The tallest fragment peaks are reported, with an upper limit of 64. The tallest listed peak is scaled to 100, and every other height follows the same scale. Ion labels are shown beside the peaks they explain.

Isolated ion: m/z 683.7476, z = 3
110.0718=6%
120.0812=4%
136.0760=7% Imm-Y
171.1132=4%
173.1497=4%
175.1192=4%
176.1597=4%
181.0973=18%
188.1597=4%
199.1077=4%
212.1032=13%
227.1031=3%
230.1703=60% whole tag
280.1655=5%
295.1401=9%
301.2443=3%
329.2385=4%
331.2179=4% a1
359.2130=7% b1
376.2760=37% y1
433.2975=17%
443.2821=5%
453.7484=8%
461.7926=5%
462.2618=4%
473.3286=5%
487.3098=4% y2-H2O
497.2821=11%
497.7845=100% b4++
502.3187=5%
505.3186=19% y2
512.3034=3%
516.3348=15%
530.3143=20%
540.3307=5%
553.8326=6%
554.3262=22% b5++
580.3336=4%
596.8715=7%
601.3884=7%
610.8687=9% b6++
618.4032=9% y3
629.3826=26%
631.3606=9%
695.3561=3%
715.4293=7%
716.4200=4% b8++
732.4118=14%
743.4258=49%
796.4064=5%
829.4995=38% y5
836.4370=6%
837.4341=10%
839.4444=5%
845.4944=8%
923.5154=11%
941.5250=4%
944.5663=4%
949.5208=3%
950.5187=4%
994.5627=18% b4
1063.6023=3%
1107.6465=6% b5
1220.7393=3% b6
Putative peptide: (tmt)-EYK(tmt)DIIPNIEK(tmt) 0.99
Formula: C86[13C]12H160N17[15N]3O26
Calculated mass: 2048.2126 Da
Precursor mass error: +4.1 ppm
Matched intensity: 47%
Backbone bonds with an ion: 7 of 10
Protein match: Small ribosomal subunit protein uS15m (Mrps15, Q9DC71)
Taxon: Mus musculus
Precursor neutral mass: 2048.221 Da
Order not shown by the fragments: Y2-D4, P7-N8
Probable co-eluting peptide: (tmt)-VNSVNPTVVLTDM(ox)GK(tmt) (3+), giving y2 at 433.30 | b2 at 443.28 | b3 at 530.31 | y3 at 580.33 | b4 at 629.38 | y4 at 695.36 | b5 at 743.43 | y5 at 796.41 | b7 at 941.53

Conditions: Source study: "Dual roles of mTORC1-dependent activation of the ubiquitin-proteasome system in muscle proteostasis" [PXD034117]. The specimen is from Mus musculus. Conditions of this sample: material: skeletal muscle. Digestion protease: trypsin. Instrument of acquisition: Q Exactive HF.